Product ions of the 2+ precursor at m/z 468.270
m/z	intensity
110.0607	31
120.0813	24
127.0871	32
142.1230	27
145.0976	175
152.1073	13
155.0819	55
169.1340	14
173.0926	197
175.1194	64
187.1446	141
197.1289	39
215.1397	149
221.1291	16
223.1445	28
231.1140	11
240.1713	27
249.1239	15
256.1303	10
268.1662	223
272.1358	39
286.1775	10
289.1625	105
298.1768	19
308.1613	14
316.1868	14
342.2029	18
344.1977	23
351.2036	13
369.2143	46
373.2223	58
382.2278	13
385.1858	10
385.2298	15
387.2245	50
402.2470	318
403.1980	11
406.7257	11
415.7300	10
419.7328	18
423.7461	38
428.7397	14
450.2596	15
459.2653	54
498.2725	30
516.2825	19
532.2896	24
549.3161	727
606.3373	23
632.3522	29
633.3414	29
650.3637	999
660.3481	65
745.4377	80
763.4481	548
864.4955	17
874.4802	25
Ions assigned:
- 650.3637: y5+
- 549.3161: y4+
- 763.4481: y6+
- 402.2470: y3+
- 268.1662: b3-H2O+
- 173.0926: b2+
- 145.0976: a2+
- 215.1397: TL internal
- 187.1446: TL-CO internal
- 289.1625: y2+
- 745.4377: y6-H2O+
- 175.1194: y1+
- 373.2223: y6-H2O++
- 155.0819: b2-H2O+
- 459.2653: precursor-H2O++
- 387.2245: b4+
- 369.2143: b4-H2O+
- 197.1289: TL-H2O internal
- 272.1358: y2-NH3+
- 423.7461: y7-H2O++
- 632.3522: y5-H2O+
- 633.3414: y5-NH3+
- 120.0813: immonium F
- 532.2896: y4-NH3+
- 298.1768: TLT-H2O internal
- 516.2825: b5-H2O+
- 864.4955: y7+
- 221.1291: TF-CO internal
- 249.1239: TF internal
- 316.1868: TLT internal
- 382.2278: y6++
- 231.1140: TF-H2O internal
- 286.1775: b3+
What it could be:
1. ATLTFLNR, probability 0.99
Modifications: none
Molecular formula: C42H70N12O12
Monoisotopic mass: 934.5236 Da
Explained intensity: 90%
Source protein: Oxysterol-binding protein-related protein 5 (OSBPL5, Q9H0X9)
Position in protein: 519-526
Stretches of unproven order: none

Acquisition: Sample source (organism): Homo sapiens. Proteolytic enzyme: trypsin. Fragmentation used: HCD.